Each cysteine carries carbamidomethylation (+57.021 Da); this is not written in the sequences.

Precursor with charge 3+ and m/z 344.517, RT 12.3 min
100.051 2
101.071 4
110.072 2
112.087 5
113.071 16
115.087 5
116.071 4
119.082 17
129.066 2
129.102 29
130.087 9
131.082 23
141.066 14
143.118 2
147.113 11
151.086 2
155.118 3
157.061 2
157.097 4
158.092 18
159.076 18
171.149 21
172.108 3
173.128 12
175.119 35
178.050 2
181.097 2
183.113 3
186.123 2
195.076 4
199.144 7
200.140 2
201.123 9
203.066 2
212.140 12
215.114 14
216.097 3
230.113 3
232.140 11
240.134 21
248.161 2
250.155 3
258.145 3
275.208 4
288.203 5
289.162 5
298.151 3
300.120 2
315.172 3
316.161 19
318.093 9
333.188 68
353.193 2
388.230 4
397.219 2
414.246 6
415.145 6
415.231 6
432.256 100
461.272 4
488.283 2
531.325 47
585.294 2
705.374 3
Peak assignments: y1-H2O (129.102), y1 (147.113), y1-NH3 (130.087), y2 (275.208), Q immonium (101.071), y6 (705.374), b2 (230.113), y6 2+ (353.193)
Interpretation: TQPSDDLKK
Estimated probability: 0.90
Modified residues: none | Bonds covered: 4 of 8 | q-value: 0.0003 | Protein's organism: Drosophila melanogaster | Measured neutral mass: 1030.529 Da | Order not shown by the fragments: T1-Q2, S4-L7

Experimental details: Taxonomy: Drosophila melanogaster. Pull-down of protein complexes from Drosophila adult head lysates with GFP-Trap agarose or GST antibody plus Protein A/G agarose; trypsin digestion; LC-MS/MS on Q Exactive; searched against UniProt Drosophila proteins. Recorded for this sample: extract: affinity pull-down. Protein cleavage by trypsin. Fragmentation was carried out by HCD, with Q Exactive as the instrument.